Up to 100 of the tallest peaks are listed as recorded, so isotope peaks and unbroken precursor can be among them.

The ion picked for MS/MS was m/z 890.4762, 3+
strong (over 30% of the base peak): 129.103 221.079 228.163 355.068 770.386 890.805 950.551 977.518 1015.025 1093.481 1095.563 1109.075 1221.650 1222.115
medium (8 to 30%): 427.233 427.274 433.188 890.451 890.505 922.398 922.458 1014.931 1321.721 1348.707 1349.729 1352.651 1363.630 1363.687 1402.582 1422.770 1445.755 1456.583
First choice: KVPEPLDLSELQHELDALLQEPR
Match probability: 60%
Observed mass: 2668.407 Da
Ion assignments: b16^2+ 922.46, b11 1221.65, b12 1349.73

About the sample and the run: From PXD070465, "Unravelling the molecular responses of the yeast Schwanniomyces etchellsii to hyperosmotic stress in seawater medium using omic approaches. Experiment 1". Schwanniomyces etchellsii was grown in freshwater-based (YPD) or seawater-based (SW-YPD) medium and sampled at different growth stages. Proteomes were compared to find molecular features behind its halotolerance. The sample: organism: Schwanniomyces etchellsii; strain: CECT 11406; material: yeast cells. Digestion of the proteins employed trypsin. Measurements were performed with TripleTOF 6600+ as the instrument.